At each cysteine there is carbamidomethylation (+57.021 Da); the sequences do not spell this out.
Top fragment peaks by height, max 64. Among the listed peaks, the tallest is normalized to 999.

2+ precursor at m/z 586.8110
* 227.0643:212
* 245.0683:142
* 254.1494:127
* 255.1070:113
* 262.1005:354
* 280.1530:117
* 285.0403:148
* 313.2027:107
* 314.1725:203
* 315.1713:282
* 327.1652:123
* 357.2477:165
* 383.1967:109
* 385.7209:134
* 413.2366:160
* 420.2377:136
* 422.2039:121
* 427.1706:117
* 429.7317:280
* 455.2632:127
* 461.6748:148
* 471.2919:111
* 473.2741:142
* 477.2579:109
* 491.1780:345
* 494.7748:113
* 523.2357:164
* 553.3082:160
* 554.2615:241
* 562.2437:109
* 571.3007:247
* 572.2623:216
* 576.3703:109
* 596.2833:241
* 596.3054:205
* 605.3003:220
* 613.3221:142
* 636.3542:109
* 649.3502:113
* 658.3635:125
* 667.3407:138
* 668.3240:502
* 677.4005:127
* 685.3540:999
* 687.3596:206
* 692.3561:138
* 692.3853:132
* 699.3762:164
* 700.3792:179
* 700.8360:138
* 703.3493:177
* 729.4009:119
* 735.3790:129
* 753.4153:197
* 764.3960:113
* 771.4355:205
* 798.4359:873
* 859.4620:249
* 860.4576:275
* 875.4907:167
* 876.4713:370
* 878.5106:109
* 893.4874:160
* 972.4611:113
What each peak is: y(2) (262.1005); y(8) (859.4620); b(3) (314.1725); b(4) (413.2366); b(6) (571.3007); b(7) (685.3540); b(8) (798.4359); b(6)-H2O (553.3082); b(7)-H2O (667.3407); b(7)-NH3 (668.3240); y(8) isotope (860.4576)
Rank 1: LAEVSANIIDQ
Reliability: near certain, 98%
Elemental formula: C50H85N13O19
Mass error: -0.9 ppm
Cleavages seen: 6 of 10
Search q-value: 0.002
Residues whose order the peaks leave open: L1-E3, S5-A6, D10-Q11

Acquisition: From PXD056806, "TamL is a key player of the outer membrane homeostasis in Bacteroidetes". Species sampled: Flavobacterium johnsoniae. Conditions of this sample: medium: CYE medium. The proteins were cleaved with trypsin. Spectra from timsTOF Pro.